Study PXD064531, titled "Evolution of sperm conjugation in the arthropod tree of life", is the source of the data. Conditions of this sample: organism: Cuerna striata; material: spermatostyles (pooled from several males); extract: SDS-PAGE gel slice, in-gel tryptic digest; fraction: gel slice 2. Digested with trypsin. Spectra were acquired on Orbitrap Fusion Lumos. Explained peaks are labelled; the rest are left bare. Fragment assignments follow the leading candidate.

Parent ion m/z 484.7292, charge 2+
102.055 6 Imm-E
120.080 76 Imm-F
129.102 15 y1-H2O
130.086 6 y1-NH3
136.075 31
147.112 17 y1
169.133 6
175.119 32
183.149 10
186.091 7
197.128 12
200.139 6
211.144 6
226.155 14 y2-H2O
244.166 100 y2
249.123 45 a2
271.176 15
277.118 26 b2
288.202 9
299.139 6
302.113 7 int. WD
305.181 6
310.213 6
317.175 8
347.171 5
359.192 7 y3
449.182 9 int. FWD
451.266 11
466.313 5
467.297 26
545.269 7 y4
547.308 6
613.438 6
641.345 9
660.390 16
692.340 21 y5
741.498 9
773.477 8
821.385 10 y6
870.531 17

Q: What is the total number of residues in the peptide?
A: The peptide has 7 residues.

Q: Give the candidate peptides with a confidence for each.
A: FEFWDPK, 99%

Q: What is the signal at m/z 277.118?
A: m/z 277.118 is b2: the first 2 residues (FE), charge 1+.

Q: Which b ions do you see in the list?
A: b2.

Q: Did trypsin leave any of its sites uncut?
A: No.